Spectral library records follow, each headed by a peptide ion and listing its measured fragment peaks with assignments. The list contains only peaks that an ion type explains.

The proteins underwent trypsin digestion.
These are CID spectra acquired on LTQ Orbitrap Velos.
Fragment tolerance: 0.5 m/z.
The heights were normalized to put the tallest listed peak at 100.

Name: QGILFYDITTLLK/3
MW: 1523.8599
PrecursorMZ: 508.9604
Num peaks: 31
260.3 5 y2
344.9 22 y6²⁺
361.8 13 b6²⁺
373.4 5 y3
393.5 5 y7-H2O²⁺
395.3 4 b4-NH3
402.4 26 y7²⁺
412.4 14 b4
419.2 5 b7²⁺
474.4 29 y4
475.6 38 b8²⁺
484.0 37 y8²⁺
517.5 9 b9-H2O²⁺
526.5 23 b9²⁺
542.4 8 b5-NH3
557.7 9 y9²⁺
559.4 67 b5
560.4 22 b5 13C
568.1 10 b10-H2O²⁺
575.4 100 y5
576.5 32 y5 13C
624.6 25 b11-H2O²⁺
633.6 14 b11²⁺
681.0 5 b12-H2O²⁺
688.5 31 y6
722.4 18 b6
723.4 9 b6 13C
803.6 48 y7
804.5 20 y7 13C
837.5 55 b7
838.5 29 b7 13C
Conf.: firm, 99%

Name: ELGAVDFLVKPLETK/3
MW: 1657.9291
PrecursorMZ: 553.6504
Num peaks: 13
225.0 3 b2-H2O
282.2 2 b3-H2O
353.1 15 b4-H2O or y9-H2O³⁺
408.0 2 y7²⁺
452.2 11 b5-H2O
473.0 16 b9²⁺
537.9 5 y9²⁺
587.4 3 y5
595.5 56 y10²⁺
645.1 100 y11²⁺
680.3 4 y12²⁺
706.4 3 b13²⁺
709.0 33 y13²⁺
Conf.: firm, 99%

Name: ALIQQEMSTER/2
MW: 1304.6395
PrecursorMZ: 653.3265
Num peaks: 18
405.2 18 y3
492.2 49 y4
504.6 31 y8²⁺
554.3 17 b5
561.3 100 y9²⁺
623.3 44 y5
644.5 70 parent-H2O²⁺
683.3 17 b6
752.4 59 y6
814.4 28 b7
880.4 84 y7
881.5 14 y7 13C
901.5 52 b8
902.5 24 b8 13C
991.4 11 y8-NH3
1008.4 66 y8
1009.5 22 y8 13C
1121.5 16 y9
Conf.: firm, 99%

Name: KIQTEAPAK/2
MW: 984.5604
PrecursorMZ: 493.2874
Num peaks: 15
315.2 19 y3
386.3 36 y4
471.4 23 b4
484.1 100 parent-H2O²⁺
600.3 19 b5
616.4 34 y6
617.3 8 y6 13C
671.4 21 b6
672.5 7 b6 13C
726.5 11 y7-H2O
727.5 22 y7-NH3
744.5 73 y7
745.5 28 y7 13C
857.5 75 y8
858.6 27 y8 13C
Conf.: firm, 99%